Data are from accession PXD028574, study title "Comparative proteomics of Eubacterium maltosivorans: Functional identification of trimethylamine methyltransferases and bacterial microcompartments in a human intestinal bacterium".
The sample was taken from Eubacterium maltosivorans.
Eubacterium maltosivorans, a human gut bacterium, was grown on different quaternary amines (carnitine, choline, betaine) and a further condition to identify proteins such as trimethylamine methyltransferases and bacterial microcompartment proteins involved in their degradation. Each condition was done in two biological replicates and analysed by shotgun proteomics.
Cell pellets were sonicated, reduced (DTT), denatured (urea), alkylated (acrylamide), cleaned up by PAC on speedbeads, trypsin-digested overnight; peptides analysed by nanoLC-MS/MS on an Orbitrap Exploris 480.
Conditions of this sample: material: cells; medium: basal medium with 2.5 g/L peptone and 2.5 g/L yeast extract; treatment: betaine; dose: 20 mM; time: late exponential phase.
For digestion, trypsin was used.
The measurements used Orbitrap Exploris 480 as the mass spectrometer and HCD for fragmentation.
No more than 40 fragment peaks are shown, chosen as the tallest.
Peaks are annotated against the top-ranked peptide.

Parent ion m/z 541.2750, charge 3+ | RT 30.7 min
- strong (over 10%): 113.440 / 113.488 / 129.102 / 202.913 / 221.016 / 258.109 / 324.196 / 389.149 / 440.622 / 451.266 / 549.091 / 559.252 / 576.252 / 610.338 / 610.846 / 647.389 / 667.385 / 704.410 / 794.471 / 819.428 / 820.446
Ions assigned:
| m/z | ion |
|---|---|
| 451.266 | y3 |
| 647.389 | y5 |
| 324.196 | y5 2+ |
| 704.410 | y6 |
| 819.428 | y7 |
| 258.109 | internal DAA |
| 389.149 | internal MDAA |
Candidates:
1. MMDAAVAIDGPVYIR (prob. 0.90)
PTMs: none; Error: +1.7 ppm; Intensity explained: 42%; Backbone bonds with an ion: 4 of 14; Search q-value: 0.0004; Observed mass: 1620.803 Da; Order not fixed by the main ion series: M1-I8, P11-V12, Y13-R15